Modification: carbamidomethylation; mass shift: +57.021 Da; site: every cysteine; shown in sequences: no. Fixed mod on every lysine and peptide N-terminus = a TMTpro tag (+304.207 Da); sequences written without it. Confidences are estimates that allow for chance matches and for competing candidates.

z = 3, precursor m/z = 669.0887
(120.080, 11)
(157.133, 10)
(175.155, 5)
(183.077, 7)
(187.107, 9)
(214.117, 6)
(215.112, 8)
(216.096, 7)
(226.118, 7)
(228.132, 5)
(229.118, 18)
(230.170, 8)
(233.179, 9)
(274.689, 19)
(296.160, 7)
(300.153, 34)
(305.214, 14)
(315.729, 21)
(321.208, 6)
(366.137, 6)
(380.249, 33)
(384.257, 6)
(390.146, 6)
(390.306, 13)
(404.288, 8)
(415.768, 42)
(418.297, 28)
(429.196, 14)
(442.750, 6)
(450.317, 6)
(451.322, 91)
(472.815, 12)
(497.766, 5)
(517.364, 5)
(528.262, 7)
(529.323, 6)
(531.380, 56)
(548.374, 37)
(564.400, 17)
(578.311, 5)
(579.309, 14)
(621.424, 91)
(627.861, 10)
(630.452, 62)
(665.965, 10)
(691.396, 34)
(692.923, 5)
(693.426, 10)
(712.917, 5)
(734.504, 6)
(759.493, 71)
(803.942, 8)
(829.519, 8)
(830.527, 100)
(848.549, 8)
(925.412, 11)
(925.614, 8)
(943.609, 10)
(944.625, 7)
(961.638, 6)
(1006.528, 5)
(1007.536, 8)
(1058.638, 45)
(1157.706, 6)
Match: LLVEALDVNIGIK
Match probability: 99%
Other contenders: none
Formula: C80[13C]14H163N17[15N]4O25
Mass error: -1.9 ppm
Bonds covered: 12 of 12
Explained peaks:
  214.117 internal-VN
  228.132 internal-NI
  229.118 internal-VE
  300.153 internal-VEA
  305.214 whole tag
  390.306 a1
  418.297 b1
  429.196 internal-EALD
  451.322 y1
  531.380 b2
  564.400 y2
  621.424 y3
  630.452 b3
  734.504 y4
  759.493 b4
  830.527 b5
  848.549 y5
  943.609 b6
  1058.638 b7
  1157.706 b8

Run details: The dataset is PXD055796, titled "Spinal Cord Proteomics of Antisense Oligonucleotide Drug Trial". In terms of species, the sample is from Homo sapiens. Sample conditions: run type: fraction series; material: spinal cord tissue; extract: high-pH reversed-phase peptide fraction; fraction: 23. Digestion: trypsin. Recorded with HCD fragmentation (instrument: Orbitrap Astral).